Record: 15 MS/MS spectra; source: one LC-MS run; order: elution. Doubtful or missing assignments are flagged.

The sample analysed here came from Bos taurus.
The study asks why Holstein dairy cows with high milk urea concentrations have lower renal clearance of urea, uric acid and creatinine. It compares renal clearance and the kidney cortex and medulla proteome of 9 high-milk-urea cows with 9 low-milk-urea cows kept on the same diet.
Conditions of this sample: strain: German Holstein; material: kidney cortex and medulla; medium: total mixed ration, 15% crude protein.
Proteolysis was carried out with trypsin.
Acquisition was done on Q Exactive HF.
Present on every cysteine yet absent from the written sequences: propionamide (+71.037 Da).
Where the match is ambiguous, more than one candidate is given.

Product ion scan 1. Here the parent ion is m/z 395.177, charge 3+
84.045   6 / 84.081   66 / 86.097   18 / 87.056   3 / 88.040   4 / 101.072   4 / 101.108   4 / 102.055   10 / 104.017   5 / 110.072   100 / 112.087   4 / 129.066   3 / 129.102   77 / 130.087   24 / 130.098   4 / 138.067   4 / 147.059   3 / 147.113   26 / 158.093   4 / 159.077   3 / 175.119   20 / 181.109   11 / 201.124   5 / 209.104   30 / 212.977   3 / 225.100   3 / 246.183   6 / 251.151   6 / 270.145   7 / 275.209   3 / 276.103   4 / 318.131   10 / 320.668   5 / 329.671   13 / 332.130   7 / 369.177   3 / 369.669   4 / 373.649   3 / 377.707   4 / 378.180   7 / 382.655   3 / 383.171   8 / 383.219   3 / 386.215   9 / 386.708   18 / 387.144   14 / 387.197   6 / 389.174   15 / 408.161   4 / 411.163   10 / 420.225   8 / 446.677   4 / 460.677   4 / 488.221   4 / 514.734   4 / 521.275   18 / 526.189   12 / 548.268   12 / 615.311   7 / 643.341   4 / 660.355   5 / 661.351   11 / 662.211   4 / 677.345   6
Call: HASDN[Deamidated]HTCVK
Certainty: 99%
Also possible: none found
Protein: medium-chain acyl-CoA ligase (ACSM3, F1MES1)
Position in protein: 214-223
Explained peaks:
147.113  y1
246.183  y2
420.225  y3
521.275  y4
329.671  y5++
209.104  b2
411.163  b4
526.189  b5
332.130  b6++
382.655  b7++
129.102  y1-H2O
130.087  y1-NH3
320.668  y5-H2O++
378.180  y6-H2O++
514.734  y9-H2O++
373.649  b7-H2O++
181.109  a2
383.171  a4
389.174  precursor-H2O+++
159.077  internal AS
276.103  internal TC
84.081  Imm-K-NH3
88.040  Imm-D
101.108  Imm-K
110.072  Imm-H

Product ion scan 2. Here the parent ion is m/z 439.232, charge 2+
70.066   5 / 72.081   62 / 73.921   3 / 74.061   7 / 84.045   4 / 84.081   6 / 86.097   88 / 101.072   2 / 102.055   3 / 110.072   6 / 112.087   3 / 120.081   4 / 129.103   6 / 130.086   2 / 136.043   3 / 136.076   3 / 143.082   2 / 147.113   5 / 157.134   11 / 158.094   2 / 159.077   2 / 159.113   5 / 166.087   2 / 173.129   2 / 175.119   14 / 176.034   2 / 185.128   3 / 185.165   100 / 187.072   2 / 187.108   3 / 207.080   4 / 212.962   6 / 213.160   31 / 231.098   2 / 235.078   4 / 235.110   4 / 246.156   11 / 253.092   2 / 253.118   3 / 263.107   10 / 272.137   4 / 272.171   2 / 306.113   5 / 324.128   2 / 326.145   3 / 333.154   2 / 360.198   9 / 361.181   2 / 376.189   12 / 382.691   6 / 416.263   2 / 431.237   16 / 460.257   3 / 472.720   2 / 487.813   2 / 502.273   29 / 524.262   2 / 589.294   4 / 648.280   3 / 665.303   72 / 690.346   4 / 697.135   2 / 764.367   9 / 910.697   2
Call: LVM[Dioxidation]AAANR
Certainty: 90%
Also possible: none found
Protein: Trifunctional enzyme subunit beta, mitochondrial (HADHB, O46629)
Position in protein: 438-445
Explained peaks:
175.119  y1
360.198  y3
431.237  y4
502.273  y5
665.303  y6
333.154  y6++
764.367  y7
382.691  y7++
213.160  b2
376.189  b3
589.294  b6
158.094  y1-NH3
272.137  y2-NH3
648.280  y6-NH3
185.165  a2
143.082  internal AA
235.110  internal VM[Dioxidation]-CO
263.107  internal VM[Dioxidation]
306.113  internal M[Dioxidation]AA
72.081  Imm-V
86.097  Imm-L/I
112.087  Imm-R-NH3

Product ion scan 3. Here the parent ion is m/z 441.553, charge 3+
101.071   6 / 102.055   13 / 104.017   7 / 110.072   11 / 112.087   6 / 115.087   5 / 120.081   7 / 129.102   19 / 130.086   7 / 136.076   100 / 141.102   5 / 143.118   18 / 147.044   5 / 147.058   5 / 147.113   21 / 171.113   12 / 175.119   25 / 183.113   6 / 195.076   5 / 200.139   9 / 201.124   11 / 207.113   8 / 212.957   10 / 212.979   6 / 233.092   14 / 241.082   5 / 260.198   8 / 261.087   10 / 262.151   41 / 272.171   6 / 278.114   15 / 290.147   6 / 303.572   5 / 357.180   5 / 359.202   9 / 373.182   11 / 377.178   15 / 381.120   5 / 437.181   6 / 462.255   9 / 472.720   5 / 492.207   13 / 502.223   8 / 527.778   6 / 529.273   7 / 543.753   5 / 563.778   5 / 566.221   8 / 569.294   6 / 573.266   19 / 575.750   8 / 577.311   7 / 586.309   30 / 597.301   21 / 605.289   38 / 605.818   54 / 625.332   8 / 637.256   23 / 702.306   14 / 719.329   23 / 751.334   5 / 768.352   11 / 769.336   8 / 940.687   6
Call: KTVQEVAEM[Oxidation]DR picked at isotope +1
Certainty: 90%
Also possible: none found
Protein: Epiplakin 1 (EPPK1, A0A3Q1LMV9)
Position in protein: 1551-1561
Explained peaks:
175.119  y1
290.147  y2
437.181  y3
566.221  y4
637.256  y5
586.309  b5
373.182  y3-CH4SO
502.223  y4-CH4SO
569.294  b5-NH3
101.071  Imm-Q
102.055  Imm-E
112.087  Imm-R-NH3

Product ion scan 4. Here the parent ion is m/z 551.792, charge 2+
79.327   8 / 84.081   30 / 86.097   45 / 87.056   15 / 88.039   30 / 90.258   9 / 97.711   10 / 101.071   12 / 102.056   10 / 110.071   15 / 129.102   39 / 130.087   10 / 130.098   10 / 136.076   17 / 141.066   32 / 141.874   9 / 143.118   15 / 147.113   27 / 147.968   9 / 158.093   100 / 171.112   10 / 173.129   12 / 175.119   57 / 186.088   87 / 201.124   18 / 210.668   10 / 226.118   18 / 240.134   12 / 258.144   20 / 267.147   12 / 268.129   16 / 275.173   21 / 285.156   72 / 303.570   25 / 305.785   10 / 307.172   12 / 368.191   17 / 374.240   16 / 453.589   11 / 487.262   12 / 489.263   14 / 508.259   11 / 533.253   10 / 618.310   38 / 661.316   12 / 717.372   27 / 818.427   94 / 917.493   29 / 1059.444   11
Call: NAVTVEDVQK
Certainty: 99%
Also possible: none found
Protein: Phosphoserine aminotransferase (PSAT1, A0A3S5ZPF7)
Position in protein: 415-424
Explained peaks:
147.113  y1
275.173  y2
374.240  y3
489.263  y4
618.310  y5
717.372  y6
818.427  y7
917.493  y8
186.088  b2
285.156  b3
129.102  y1-H2O
130.087  y1-NH3
258.144  y2-NH3
267.147  b3-H2O
268.129  b3-NH3
368.191  b4-H2O
87.056  a1
158.093  a2
143.118  internal AV-CO
171.112  internal AV
173.129  internal VT-CO
201.124  internal VT
84.081  Imm-K-NH3
88.039  Imm-D
101.071  Imm-Q
102.056  Imm-E

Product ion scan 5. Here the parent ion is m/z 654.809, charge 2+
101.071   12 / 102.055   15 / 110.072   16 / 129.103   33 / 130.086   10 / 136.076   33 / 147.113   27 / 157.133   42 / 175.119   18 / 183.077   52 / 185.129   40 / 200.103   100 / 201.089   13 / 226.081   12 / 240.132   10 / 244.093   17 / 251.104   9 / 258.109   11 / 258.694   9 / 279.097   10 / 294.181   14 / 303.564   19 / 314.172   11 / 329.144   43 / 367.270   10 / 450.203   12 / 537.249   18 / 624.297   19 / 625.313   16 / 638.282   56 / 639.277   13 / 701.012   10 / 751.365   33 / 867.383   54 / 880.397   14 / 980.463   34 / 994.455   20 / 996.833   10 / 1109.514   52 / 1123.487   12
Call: LAENEITSCEK picked at isotope +1
Certainty: 99%
Also possible: none found
Protein: Peptide chain release factor 1-like, mitochondrial (MTRF1L, Q2KI15)
Position in protein: 95-105
Explained peaks:
147.113  y1
450.203  y3
638.282  y5
751.365  y6
880.397  y7
994.455  y8
1123.487  y9
185.129  b2
314.172  b3
129.103  y1-H2O
130.086  y1-NH3
157.133  a2
102.055  Imm-E

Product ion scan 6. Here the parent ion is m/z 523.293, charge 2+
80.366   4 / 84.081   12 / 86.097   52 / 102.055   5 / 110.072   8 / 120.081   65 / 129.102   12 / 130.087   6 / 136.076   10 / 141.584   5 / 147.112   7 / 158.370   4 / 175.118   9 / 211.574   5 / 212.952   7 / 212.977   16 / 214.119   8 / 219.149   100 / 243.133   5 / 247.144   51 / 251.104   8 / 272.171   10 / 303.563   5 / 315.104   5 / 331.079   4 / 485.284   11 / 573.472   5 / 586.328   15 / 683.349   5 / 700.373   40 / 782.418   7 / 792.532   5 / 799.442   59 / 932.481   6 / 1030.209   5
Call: FVVNTNVPR
Certainty: 99%
Also possible: none found
Protein: Macrophage migration inhibitory factor (MIF, P80177)
Position in protein: 4-12
Explained peaks:
175.118  y1
272.171  y2
485.284  y4
586.328  y5
700.373  y6
799.442  y7
247.144  b2
683.349  y6-NH3
782.418  y7-NH3
219.149  a2
214.119  internal VN
120.081  Imm-F

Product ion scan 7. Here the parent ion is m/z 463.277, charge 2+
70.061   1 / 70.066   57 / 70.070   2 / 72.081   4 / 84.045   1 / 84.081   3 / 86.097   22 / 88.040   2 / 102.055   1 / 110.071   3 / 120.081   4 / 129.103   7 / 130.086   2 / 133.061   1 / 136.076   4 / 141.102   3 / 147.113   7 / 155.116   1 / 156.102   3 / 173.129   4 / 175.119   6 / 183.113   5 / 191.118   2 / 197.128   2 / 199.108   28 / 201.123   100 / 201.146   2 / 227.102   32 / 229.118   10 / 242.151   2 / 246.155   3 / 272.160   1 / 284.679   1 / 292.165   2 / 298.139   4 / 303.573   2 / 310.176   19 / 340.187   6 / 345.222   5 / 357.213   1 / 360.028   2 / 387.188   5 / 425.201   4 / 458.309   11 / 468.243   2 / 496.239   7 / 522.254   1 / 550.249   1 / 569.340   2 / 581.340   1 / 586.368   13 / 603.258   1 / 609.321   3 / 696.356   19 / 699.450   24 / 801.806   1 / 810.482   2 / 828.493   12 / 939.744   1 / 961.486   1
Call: PELQLVAR
Certainty: 99%
Also possible: none found
Protein: Adenine phosphoribosyltransferase (APRT, Q56JW4)
Position in protein: 4-11
Explained peaks:
175.119  y1
246.155  y2
345.222  y3
458.309  y4
586.368  y5
699.450  y6
828.493  y7
227.102  b2
340.187  b3
468.243  b4
569.340  y5-NH3
810.482  y7-H2O
199.108  a2
242.151  internal LQ
70.066  Imm-P
72.081  Imm-V
84.045  Imm-E-H2O
86.097  Imm-L/I
102.055  Imm-E

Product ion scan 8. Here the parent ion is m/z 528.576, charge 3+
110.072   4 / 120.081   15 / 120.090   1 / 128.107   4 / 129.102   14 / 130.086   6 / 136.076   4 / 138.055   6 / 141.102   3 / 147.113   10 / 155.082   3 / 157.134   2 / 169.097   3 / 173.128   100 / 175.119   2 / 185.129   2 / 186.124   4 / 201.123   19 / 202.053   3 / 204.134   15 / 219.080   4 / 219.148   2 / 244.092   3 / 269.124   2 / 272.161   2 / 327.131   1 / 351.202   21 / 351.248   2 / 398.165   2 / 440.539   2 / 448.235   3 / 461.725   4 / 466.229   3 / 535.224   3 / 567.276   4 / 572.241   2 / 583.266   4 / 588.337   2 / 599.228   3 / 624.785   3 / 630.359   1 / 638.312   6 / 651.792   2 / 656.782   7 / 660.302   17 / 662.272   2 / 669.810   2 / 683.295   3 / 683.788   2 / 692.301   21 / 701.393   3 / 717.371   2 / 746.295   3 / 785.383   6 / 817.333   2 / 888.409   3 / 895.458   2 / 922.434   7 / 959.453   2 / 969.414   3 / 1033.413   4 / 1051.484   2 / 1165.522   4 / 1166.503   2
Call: SLAM[Oxidation]NEHFATDFGK
Certainty: 75%
Also possible: other (prob. 25%)
Explained peaks:
147.113  y1
204.134  y2
351.202  y3
466.229  y4
567.276  y5
638.312  y6
785.383  y7
922.434  y8
461.725  y8++
1051.484  y9
1165.522  y10
583.266  y10++
656.782  y11++
692.301  y12++
201.123  b2
272.161  b3
662.272  b6
129.102  y1-H2O
130.086  y1-NH3
186.124  y2-H2O
624.785  y11-CH4SO++
660.302  y12-CH4SO++
683.295  y12-H2O++
683.788  y12-NH3++
173.128  a2
157.134  internal LA-CO
185.129  internal LA
219.080  internal AM[Oxidation]
244.092  internal NE
110.072  Imm-H
120.081  Imm-F

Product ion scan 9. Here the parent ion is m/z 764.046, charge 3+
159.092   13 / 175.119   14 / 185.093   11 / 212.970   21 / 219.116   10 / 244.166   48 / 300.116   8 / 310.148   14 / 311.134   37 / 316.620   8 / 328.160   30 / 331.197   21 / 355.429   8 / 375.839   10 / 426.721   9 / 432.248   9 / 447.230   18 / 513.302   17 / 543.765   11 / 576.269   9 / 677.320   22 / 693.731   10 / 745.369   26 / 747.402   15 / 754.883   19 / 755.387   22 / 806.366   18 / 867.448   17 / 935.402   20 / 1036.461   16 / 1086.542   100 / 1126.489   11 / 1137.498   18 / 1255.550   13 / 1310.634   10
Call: KPSSLPQELTATTEETEANSR picked at isotope +1
Certainty: 99%
Also possible: none found
Protein: LIM and calponin homology domains 1 (LIMCH1, A0A3Q1MRR5)
Position in protein: 1163-1183
Explained peaks:
175.119  y1
447.230  y4
576.269  y5
677.320  y6
806.366  y7
935.402  y8
1036.461  y9
1137.498  y10
513.302  b5
867.448  b8

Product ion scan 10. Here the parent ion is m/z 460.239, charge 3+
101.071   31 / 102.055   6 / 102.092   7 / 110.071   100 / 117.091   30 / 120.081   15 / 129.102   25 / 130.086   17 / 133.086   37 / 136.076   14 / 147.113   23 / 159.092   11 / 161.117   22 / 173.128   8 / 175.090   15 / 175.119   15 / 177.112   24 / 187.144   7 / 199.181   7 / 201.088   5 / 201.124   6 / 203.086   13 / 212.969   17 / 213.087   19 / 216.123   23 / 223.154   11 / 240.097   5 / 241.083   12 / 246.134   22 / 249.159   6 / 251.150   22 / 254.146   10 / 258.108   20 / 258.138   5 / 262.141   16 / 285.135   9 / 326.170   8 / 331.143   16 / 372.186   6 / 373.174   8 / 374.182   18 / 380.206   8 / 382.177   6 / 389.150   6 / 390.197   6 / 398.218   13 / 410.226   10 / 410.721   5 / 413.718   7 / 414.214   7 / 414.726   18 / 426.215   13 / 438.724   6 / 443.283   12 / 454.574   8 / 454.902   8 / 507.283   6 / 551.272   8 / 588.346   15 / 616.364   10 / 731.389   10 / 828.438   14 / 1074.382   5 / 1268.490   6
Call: HLFH[Oxidation]PDLLQDK
Certainty: 75%
Also possible: other (prob. 25%)
Explained peaks:
147.113  y1
262.141  y2
390.197  y3
616.364  y5
731.389  y6
828.438  y7
414.726  y7++
251.150  b2
398.218  b3
551.272  b4
382.177  b6++
438.724  b7++
129.102  y1-H2O
130.086  y1-NH3
372.186  y3-H2O
373.174  y3-NH3
380.206  b3-H2O
223.154  a2
326.170  internal PDL
414.214  internal LFH[Oxidation]
101.071  Imm-Q
110.071  Imm-H
120.081  Imm-F

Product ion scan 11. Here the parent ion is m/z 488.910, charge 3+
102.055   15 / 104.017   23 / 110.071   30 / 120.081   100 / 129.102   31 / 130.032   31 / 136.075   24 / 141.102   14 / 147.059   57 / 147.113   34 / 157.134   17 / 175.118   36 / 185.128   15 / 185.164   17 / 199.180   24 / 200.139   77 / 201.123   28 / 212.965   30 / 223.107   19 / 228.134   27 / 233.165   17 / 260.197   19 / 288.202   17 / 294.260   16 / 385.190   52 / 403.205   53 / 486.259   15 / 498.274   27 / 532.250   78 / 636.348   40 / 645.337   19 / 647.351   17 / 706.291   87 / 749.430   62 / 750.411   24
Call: LPCIFICENNR picked at isotope +1
Certainty: 99%
Also possible: none found
Explained peaks:
175.118  y1
403.205  y3
532.250  y4
706.291  y5
385.190  b3
498.274  b4
645.337  b5
102.055  Imm-E
120.081  Imm-F

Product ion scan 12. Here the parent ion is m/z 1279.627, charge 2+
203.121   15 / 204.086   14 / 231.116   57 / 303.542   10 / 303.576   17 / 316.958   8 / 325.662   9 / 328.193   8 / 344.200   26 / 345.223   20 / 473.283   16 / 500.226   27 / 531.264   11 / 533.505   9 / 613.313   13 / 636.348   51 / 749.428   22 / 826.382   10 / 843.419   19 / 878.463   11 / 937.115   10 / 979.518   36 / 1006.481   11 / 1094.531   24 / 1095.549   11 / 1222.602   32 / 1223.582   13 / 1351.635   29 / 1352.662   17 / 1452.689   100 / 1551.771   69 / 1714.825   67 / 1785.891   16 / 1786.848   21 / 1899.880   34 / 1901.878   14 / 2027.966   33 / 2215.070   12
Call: MVIWGANAYVTEQDTEIYQGIR picked at isotope +1
Certainty: 99%
Also possible: none found
Protein: Biphenyl hydrolase like (BPHL, F1MFG7)
Position in protein: 171-192
Explained peaks:
345.223  y3
473.283  y4
636.348  y5
749.428  y6
878.463  y7
979.518  y8
1094.531  y9
1222.602  y10
1351.635  y11
1452.689  y12
1551.771  y13
1714.825  y14
1785.891  y15
1899.880  y16
2027.966  y18
231.116  b2
344.200  b3
843.419  b8
1006.481  b9
328.193  y3-NH3
826.382  b8-NH3
203.121  a2

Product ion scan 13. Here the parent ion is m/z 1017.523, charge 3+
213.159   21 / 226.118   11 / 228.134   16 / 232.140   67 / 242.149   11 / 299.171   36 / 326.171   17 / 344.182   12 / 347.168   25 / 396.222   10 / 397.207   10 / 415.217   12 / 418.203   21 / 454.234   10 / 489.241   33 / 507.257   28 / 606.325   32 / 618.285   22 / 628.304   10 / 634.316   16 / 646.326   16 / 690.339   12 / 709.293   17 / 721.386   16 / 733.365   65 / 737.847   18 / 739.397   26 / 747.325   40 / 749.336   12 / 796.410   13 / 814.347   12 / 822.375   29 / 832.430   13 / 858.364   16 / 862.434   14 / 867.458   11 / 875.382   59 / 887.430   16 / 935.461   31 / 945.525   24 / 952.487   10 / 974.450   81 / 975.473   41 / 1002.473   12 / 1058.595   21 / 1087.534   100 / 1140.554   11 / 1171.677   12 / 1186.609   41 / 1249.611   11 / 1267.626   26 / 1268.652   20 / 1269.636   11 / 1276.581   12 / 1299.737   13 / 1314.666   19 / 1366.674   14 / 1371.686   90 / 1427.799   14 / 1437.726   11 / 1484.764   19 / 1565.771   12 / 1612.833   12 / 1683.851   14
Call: ETLAGPGLGAGSGAGAVAQLGQVLVQEEAADGR picked at isotope +1
Certainty: 99%
Also possible: none found
Protein: RNA-directed DNA polymerase (EXOC3L2, A0AAA9RVT1)
Position in protein: 244-276
Explained peaks:
232.140  y2
347.168  y3
418.203  y4
489.241  y5
618.285  y6
747.325  y7
875.382  y8
974.450  y9
1087.534  y10
1186.609  y11
1314.666  y12
1371.686  y13
1484.764  y14
1612.833  y15
1683.851  y16
344.182  b3
415.217  b4
739.397  b8
796.410  b9
867.458  b10
1267.626  b16
1366.674  b17
1437.726  b18
1565.771  b19
858.364  y8-NH3
326.171  b3-H2O
397.207  b4-H2O
454.234  b5-H2O
721.386  b8-H2O
1249.611  b16-H2O
213.159  internal VL
226.118  internal AGP
228.134  internal QV
242.149  internal QL
299.171  internal VAQ
396.222  internal PGLGA

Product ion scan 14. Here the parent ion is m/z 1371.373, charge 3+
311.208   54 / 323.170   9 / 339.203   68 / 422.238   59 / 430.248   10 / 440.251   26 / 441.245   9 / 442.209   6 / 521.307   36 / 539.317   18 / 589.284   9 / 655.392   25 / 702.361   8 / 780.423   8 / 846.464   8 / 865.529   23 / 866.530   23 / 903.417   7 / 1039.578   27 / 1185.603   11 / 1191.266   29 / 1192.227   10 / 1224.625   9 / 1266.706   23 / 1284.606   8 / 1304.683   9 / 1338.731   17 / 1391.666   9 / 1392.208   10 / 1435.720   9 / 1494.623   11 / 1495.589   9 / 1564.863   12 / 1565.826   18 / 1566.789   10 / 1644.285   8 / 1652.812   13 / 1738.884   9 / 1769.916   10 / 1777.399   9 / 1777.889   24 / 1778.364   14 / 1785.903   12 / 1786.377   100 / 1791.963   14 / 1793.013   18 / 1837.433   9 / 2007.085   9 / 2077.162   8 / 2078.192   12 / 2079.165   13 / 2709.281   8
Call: TVPAAVPGICFLSGGMSEEDATLN[Deamidated]LNAINLCPLPKPWK picked at isotope +2
Certainty: 55%
Also possible: TVPAAVPGICFLSGGMSEEDATLNLN[Deamidated]AINLCPLPKPWK picked at isotope +2 (prob. 25%); other (prob. 20%)
Protein: Fructose-bisphosphate aldolase B (ALDOB, Q3T0S5)
Position in protein: 260-297
Explained peaks (top candidate):
430.248  y3
655.392  y5
865.529  y7
1039.578  y8
1266.706  y10
1564.863  y13
1793.013  y15
2007.085  y17
1392.208  y25++
1435.720  y26++
1652.812  y29++
1786.377  y32++
440.251  b5
539.317  b6
2709.281  y24-NH3
1644.285  y29-NH3++
1777.399  y32-H2O++
1777.889  y32-NH3++
422.238  b5-H2O
521.307  b6-H2O
339.203  internal VPAA
589.284  internal PGICF
702.361  internal PGICFL
866.530  y7 isotope

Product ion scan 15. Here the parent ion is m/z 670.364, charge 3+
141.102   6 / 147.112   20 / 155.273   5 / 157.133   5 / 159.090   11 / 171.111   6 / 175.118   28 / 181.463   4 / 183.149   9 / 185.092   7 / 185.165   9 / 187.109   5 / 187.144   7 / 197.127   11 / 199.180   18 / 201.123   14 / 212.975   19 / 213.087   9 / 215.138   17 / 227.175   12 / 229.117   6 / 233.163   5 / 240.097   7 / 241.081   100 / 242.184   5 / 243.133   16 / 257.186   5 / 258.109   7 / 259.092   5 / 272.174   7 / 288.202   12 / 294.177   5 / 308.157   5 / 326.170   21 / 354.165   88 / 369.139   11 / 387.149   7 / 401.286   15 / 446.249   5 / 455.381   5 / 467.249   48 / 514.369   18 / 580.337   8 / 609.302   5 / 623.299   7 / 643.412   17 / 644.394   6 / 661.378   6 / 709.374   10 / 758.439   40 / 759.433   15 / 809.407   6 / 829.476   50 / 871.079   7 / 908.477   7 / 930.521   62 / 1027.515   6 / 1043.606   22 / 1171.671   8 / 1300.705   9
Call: [Formyl]-DPLLLEEQLTADEILIR
Certainty: 80%
Also possible: other (prob. 20%)
Explained peaks:
175.118  y1
288.202  y2
401.286  y3
514.369  y4
643.412  y5
758.439  y6
829.476  y7
930.521  y8
1043.606  y9
1171.671  y10
1300.705  y11
241.081  b2
354.165  b3
467.249  b4
580.337  b5
709.374  b6
213.087  a2
326.170  a3
187.144  internal LT-CO
197.127  internal LT-H2O
199.180  internal LL-CO
215.138  internal LT
227.175  internal LL
240.097  internal EQ-H2O
243.133  internal LE
258.109  internal EQ
259.092  internal EE
369.139  internal EEQ-H2O
387.149  internal EEQ